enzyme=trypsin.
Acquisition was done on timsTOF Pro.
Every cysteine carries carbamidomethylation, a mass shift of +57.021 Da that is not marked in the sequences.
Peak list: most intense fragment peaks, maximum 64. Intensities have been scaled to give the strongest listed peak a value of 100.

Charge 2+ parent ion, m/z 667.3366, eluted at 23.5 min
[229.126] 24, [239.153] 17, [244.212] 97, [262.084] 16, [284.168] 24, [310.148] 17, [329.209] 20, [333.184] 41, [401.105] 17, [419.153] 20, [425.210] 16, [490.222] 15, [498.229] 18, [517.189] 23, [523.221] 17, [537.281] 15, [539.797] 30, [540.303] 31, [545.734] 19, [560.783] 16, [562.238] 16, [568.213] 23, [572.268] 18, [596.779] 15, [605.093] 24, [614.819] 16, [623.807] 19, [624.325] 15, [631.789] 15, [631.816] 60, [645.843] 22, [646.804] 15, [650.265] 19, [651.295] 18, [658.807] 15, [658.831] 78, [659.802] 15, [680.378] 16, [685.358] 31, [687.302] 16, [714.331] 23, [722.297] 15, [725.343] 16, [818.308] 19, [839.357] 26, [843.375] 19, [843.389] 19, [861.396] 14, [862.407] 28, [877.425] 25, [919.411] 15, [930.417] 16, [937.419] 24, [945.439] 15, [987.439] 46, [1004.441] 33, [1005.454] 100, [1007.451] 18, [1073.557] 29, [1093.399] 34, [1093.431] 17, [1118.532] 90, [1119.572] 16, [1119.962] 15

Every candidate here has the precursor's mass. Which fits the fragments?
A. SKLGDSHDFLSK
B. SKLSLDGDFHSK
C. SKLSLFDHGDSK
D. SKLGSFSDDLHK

SKLGSFSDDLHK (D). b and y ions matched in the spectrum: 4 for A, 2 for B, 2 for C and 6 for D.

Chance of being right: 99%
Fragment ions:
y2: 284.17
y6: 714.33
y7-H2O: 843.39
y7: 861.40
b9-H2O: 919.41
y8-H2O: 930.42
b9: 937.42
y9-H2O: 987.44
y9: 1005.45
y10: 1118.53